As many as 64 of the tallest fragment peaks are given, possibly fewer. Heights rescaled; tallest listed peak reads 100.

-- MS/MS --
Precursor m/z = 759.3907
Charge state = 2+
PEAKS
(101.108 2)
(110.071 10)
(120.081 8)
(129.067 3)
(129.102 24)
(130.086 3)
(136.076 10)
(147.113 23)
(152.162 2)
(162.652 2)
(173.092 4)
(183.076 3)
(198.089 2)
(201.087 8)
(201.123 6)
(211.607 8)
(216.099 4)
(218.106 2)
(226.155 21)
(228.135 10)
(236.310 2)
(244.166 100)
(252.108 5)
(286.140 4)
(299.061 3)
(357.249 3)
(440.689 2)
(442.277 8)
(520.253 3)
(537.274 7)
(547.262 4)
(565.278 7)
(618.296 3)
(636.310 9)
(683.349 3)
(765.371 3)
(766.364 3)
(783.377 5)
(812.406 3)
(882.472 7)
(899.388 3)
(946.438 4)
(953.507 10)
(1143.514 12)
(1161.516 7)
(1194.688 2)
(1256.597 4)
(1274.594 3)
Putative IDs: {"EALNHAFYNTLPK": 0.99}
Modified residues: none
Chemical formula: C70H104N18O20
Theoretical neutral mass: 1516.7674 Da
Precursor error: -0.4 ppm
Intensity explained: 84%
Bonds covered: 8 of 12
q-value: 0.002
Source protein: Glucose-6-phosphate isomerase (pgi, P80860)
Species: Bacillus subtilis
Neutral mass: 1516.767 Da
Order not fixed by the main ion series: E1-A2, L3-H5, N9-T10
Marked peaks: y2 = 244.166; y1-H2O = 129.102; y1 = 147.113; y2-H2O = 226.155; b10-H2O = 1143.514; Y immonium = 136.076; H immonium = 110.071; internal LN = 228.135; y8 = 953.507; b6 = 636.310; b2 = 201.087; F immonium = 120.081; b5 = 565.278; y7 = 882.472; b10 = 1161.516; y9-NH3++ = 537.274; b7 = 783.377; internal NH = 252.108; a2 = 173.092; b8 = 946.438; b5-H2O = 547.262; internal NT = 216.099; b11-H2O = 1256.597; y3 = 357.249; y1-NH3 = 130.086; b2-H2O = 183.076; b6-H2O = 618.296; b7-H2O = 765.371; internal NT-H2O = 198.089; K immonium = 101.108

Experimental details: Derived from Bacillus subtilis subsp. subtilis str. 168. Sample conditions: strain: 168. Enzymatic digestion was performed using trypsin. The instrument in this experiment was Q Exactive.